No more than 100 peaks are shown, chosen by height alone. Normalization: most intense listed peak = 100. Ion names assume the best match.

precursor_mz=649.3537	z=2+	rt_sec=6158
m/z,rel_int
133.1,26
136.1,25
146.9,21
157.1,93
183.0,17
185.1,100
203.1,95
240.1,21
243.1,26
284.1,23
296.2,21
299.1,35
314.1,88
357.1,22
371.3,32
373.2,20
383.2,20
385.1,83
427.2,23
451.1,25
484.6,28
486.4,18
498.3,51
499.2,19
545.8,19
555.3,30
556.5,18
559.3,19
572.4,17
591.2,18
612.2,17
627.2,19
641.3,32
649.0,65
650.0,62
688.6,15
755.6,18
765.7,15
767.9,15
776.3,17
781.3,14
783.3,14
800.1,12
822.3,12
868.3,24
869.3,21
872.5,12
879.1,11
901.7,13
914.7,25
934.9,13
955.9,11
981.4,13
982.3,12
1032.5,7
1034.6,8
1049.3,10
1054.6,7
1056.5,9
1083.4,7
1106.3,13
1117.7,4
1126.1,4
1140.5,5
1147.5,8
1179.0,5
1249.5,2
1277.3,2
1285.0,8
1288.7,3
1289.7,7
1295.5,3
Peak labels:
m/z 203.1: y2
m/z 185.1: b2
m/z 314.1: b3
m/z 385.1: b4
m/z 498.3: b5
m/z 981.4: b9
m/z 299.1: y3-18
m/z 296.2: b3-18
m/z 157.1: a2
m/z 357.1: a4
m/z 641.3: precursor-17^2
m/z 499.2: b5 13C
Proposed sequence: AIEALIEQLNSP
How sure: 0.99
Modified residues: none
Theoretical neutral mass: 1296.6925 Da
Intensity explained: 39%
Cleavages seen: 6 of 11
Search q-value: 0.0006
Observed mass: 1296.693 Da

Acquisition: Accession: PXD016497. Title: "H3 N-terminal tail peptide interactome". Origin (species): Xenopus laevis. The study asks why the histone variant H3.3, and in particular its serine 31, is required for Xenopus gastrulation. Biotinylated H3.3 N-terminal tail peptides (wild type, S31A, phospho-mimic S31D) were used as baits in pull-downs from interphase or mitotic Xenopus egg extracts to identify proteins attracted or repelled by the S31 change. The sample: material: egg extract; extract: biotinylated H3.3 N-terminal tail peptide pull-down, streptavidin beads. Enzyme: trypsin. Instrument: Orbitrap Fusion (fragmentation by HCD). Fragment masses are of low resolution, good to about 0.5 m/z.